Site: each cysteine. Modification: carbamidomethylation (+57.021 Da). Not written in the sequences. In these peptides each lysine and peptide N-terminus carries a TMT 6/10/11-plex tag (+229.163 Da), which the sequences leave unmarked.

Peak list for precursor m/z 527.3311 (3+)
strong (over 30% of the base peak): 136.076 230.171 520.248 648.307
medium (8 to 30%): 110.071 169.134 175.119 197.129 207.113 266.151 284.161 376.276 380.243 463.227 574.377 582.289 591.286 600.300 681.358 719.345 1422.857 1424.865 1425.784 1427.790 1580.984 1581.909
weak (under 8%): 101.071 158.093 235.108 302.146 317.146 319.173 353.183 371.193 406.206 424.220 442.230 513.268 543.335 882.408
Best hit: QQKYPTK (0.85); something unlisted (0.15)
Molecular formula: C64[13C]12H125N14[15N]3O18
Calculated monoisotopic mass: 1578.9702 Da
Share of listed intensity explained: 28%
Backbone bonds with an ion: 2 of 6
Source protein: InaD-like protein (PATJ, Q8NI35)
Residues: 1382-1388
Protein's organism: Homo sapiens
Precursor neutral mass: 1578.971 Da
Stretches of unproven order: Q1-Y4, P5-T6
Assigned peaks: 376.28 y(1); 574.38 y(3); 543.34 b(5)-H2O++; 101.07 imm(Q); 136.08 imm(Y); 230.17 tag ion

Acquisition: Taxonomy: Homo sapiens. Sample details: strain: iPSC line with NKX2-1 GFP and SFTPC tdTomato reporters; material: iPSC-derived alveolar epithelial type 2 cells; genotype: doxycycline-inducible KRAS G12D in AAVS1; extract: whole proteome; tmt mix: doxycycline vs vehicle. Proteins were proteolysed with trypsin. What were the spectra measured on? Q Exactive HF-X. The software merged each recognised isotope cluster into one peak at charge 1.